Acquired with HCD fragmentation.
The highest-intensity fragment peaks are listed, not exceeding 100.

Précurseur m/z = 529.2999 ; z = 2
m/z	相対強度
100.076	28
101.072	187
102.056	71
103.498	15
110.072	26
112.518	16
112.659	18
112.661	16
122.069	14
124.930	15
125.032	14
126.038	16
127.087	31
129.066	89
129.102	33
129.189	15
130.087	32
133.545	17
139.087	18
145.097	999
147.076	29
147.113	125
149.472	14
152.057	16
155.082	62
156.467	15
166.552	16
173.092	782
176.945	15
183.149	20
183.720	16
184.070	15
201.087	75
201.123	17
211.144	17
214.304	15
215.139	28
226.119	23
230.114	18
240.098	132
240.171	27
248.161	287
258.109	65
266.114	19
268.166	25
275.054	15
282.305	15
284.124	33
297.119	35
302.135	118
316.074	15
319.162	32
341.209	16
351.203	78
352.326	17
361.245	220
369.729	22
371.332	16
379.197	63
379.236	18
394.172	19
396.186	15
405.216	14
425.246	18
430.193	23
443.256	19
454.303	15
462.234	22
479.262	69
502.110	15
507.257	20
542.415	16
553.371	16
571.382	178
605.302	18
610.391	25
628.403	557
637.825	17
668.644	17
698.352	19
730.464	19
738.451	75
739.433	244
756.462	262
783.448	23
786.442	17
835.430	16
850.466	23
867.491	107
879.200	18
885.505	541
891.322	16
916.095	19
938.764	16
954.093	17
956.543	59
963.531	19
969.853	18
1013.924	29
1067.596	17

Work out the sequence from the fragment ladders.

Precursor m/z 529.2999, charge 2+, neutral mass 1056.585 Da.

Start at 19.018 (water plus a proton) and follow the y series from the C-terminus:
y1 147.113: +128.095 = K
y2 248.161: +101.048 = T
y3 361.245: +113.084 = L/I
y5 571.382: +210.137 = possibly L/I + P (order not shown)
y6 628.403: +57.021 = G
y7 756.462: +128.059 = Q
y8 885.505: +129.043 = E
y9 956.543: +71.038 = A
Spacing between the final y ion and MH+: 101.05 = T

From a start of one proton (1.007), the b ions read from the N-terminal end:
b2 173.092: +172.085 = possibly A + T (order not shown)
b3 302.135: +129.043 = E
b4 430.193: +128.058 = Q

Partial sequence: TAEQG<210.137>LTK. Read L as L or I.

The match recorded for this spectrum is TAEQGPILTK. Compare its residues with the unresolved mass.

The gap of 210.137 is PI, calculated 210.137.
The whole peptide comes to 1056.582 Da, against 1056.585 measured.

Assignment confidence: 0.99
Fragment annotation: immonium Q 101.07; immonium E 102.06; y1-18 129.10; y1-17 130.09; a2 145.10; y1 147.11; b2-18 155.08; b2 173.09; internal-PI-28 183.15; internal-AE 201.09; internal-PI 211.14; internal-LT 215.14; internal-EQ-28 230.11; internal-EQ-18 240.10; y2 248.16; internal-EQ 258.11; internal-GPI 268.17; b3-18 284.12; b3 302.14; y3 361.25; y7-18(2+) 369.73; b4 430.19; y8(2+) 443.26; y5-18 553.37; y5 571.38; y6-18 610.39; y6 628.40; y7-18 738.45; y7-17 739.43; y7 756.46; y8-18 867.49; y8 885.51; y9 956.54